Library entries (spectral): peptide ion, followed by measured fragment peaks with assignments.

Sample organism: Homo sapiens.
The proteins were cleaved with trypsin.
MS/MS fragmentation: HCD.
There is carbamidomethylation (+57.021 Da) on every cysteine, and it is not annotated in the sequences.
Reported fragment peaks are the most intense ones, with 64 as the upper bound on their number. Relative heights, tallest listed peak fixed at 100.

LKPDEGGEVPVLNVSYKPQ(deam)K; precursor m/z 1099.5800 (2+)
1273.714 ... 100% [y11]
978.997 ... 72% [y18++]
785.512 ... 57%
373.208 ... 45% [y3]
129.102 ... 36% [y1-H2O]
684.283 ... 32%
585.212 ... 30% [int. PDEGGE]
925.471 ... 21% [b9]
1261.675 ... 15%
1077.587 ... 15% [y9]
1615.869 ... 14% [y15]
751.396 ... 13% [y6]
1372.778 ... 12% [y12]
342.129 ... 11% [int. PDE]
1442.718 ... 11%
755.457 ... 10%
1956.976 ... 10% [y18]
664.372 ... 9% [y5]
826.390 ... 9% [b8]
501.301 ... 8% [y4]
1035.554 ... 5%
901.509 ... 5%
1209.652 ... 5%
1043.044 ... 5% [y19++]
1826.971 ... 5%
478.269 ... 5% [int. VSYK]
964.503 ... 5% [y8]
1145.615 ... 4%
1207.653 ... 4%
841.424 ... 4%
1158.661 ... 4% [y10-H2O]
1091.578 ... 4%
147.113 ... 4% [y1]
1584.790 ... 4%
292.165 ... 4% [int. YK]
897.528 ... 4%
227.102 ... 4% [int. PQ(deam)]
908.417 ... 4%
1338.640 ... 4%
399.148 ... 4% [int. PDEG]
1568.772 ... 4%
1042.579 ... 4%
827.415 ... 4%
242.186 ... 4% [b2]
666.275 ... 3%
1302.690 ... 3%
970.485 ... 3% [y18-NH3++]
808.405 ... 3%
413.236 ... 3%
1174.584 ... 3%
523.329 ... 3%
773.416 ... 3%
300.156 ... 3%
785.376 ... 3%
1050.486 ... 3%
656.285 ... 3%
552.342 ... 3%
213.086 ... 3% [int. PD]
498.216 ... 3%
554.229 ... 3%
290.698 ... 3%
252.897 ... 2%
130.086 ... 2% [y1-NH3]
235.118 ... 2%
P(correct): 99%

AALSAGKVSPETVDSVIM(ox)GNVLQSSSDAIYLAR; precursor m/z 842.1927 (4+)
809.926 ... 100%
1082.549 ... 53% [y10]
288.203 ... 42%
684.836 ... 41%
129.102 ... 38%
1210.608 ... 38% [y11]
1113.550 ... 34%
809.426 ... 31%
175.119 ... 29% [y1]
908.484 ... 27% [y8]
470.261 ... 26%
136.076 ... 23% [imm. Y]
995.516 ... 23% [y9]
706.426 ... 22% [y6]
294.148 ... 22%
1276.622 ... 22%
1389.700 ... 22%
522.303 ... 22% [y4]
1323.692 ... 21% [y12]
785.452 ... 21% [b9]
230.150 ... 18%
427.218 ... 16% [int. PETV]
314.135 ... 15% [int. SPE]
832.391 ... 15%
147.113 ... 15%
1394.594 ... 14%
821.453 ... 14% [y7]
635.387 ... 13% [y5]
201.123 ... 12%
246.156 ... 11% [y2]
418.175 ... 11% [int. M(ox)GNV]
531.260 ... 11%
615.398 ... 11%
698.420 ... 11% [b8]
1193.583 ... 10% [y11-NH3]
1112.607 ... 10%
1098.542 ... 10%
570.294 ... 10%
120.081 ... 10%
601.273 ... 10%
359.240 ... 10% [y3]
319.107 ... 9% [int. M(ox)GN]
256.166 ... 9% [b3]
684.335 ... 9%
1075.489 ... 9%
482.241 ... 9%
1094.585 ... 9% [b12-H2O]
820.420 ... 9%
708.297 ... 9%
614.396 ... 8%
1071.532 ... 8%
1361.706 ... 8%
1238.559 ... 8%
556.804 ... 8% [b12++]
506.301 ... 8%
547.795 ... 8% [b12-H2O++]
271.140 ... 7% [int. GNV]
180.102 ... 7%
788.923 ... 7%
1507.669 ... 7%
1111.547 ... 7%
1192.601 ... 7% [y11-H2O]
244.166 ... 7%
1011.546 ... 7% [b11]
P(correct): 99%

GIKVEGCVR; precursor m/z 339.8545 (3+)
129.102 ... 100%
143.118 ... 93% [a2]
359.028 ... 46%
620.281 ... 32% [y5]
491.239 ... 30% [y4]
175.118 ... 26% [y1]
110.071 ... 25%
274.187 ... 21% [y2]
719.348 ... 20% [y6]
120.081 ... 19%
424.226 ... 16% [y7++]
602.270 ... 12% [y5-H2O]
434.218 ... 10% [y3]
183.148 ... 9%
195.087 ... 9%
398.276 ... 9% [b4]
147.113 ... 9%
130.086 ... 8%
127.072 ... 8%
102.055 ... 8% [imm. E]
136.075 ... 7%
415.218 ... 7% [y7-H2O++]
358.150 ... 7%
171.112 ... 6% [b2]
228.170 ... 6% [int. KV]
116.016 ... 5%
133.043 ... 5% [imm. C(cam)]
329.218 ... 5%
200.175 ... 5% [int. KV-CO]
232.111 ... 5%
217.612 ... 5% [y3++]
246.180 ... 4%
659.291 ... 4%
415.714 ... 4% [y7-NH3++]
211.144 ... 4%
210.160 ... 4%
101.107 ... 4% [imm. K]
406.706 ... 4%
342.997 ... 4%
201.123 ... 2%
158.092 ... 2% [y1-NH3]
187.144 ... 2%
257.160 ... 2% [y2-NH3]
683.325 ... 2%
729.332 ... 2%
157.133 ... 2%
169.097 ... 2%
141.102 ... 2% [b3-H2O++]
215.084 ... 2%
129.066 ... 2%
185.644 ... 2%
309.180 ... 2%
242.185 ... 2% [int. IK]
306.159 ... 2%
225.098 ... 2%
417.289 ... 2%
416.287 ... 1%
227.012 ... 1%
111.117 ... 1%
304.161 ... 1%
288.201 ... 1%
195.112 ... 1%
101.071 ... 1%
240.134 ... 1%
P(correct): 99%